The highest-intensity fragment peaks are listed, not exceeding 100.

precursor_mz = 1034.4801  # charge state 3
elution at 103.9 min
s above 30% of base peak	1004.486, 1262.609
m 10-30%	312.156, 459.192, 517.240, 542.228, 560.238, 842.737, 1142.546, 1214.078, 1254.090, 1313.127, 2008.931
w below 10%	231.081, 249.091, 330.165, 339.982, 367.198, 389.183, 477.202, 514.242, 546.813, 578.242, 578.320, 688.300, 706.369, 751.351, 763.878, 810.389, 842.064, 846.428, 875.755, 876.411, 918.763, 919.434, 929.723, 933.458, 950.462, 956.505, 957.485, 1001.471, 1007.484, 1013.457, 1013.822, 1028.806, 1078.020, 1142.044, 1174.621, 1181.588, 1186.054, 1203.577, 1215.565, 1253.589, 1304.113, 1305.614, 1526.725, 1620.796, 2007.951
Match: ESLM[+15.9949]TPGSGAFPYQSDFWQHLQSSGLSK (strong)
Elemental formula: C138H201N35O45S | Calculated monoisotopic mass: 3100.4237 Da | Precursor mass error: -1.7 ppm | Share of listed intensity explained: 60% | Bonds covered: 11 of 27 | Protein: Homeobox and leucine zipper protein Homez (HOMEZ, Q8IX15) | Protein positions: 203-230 | Protein's organism: Homo sapiens | Precursor neutral mass: 3100.418 Da | Residues the ladder does not order: E1-L3, G7-S8, G9-A10, P12-Q14, S15-Q19, H20-L21, S23-K28
Labelled peaks:
ion	m/z
internal M[+15.9949]T-H2O	231.081
internal M[+15.9949]T	249.091
b3-H2O	312.156
b3	330.165
internal PYQ	389.183
b4-H2O	459.192
b4	477.202
internal PGSGAF	517.240
b5-H2O	560.238
b5	578.242
y6	578.320
y7	706.369
y14++	810.389
y9	956.505
y17++	1004.486
precursor-NH3+++	1028.806
y18++	1078.020
y20++	1142.044
y22++	1214.078
y23-H2O++	1253.589
y23-NH3++	1254.090
y23++	1262.609
y24-H2O++	1304.113
y24++	1313.127
y17	2007.951

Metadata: Biological source: Homo sapiens. Protease: trypsin. Frag. method: HCD.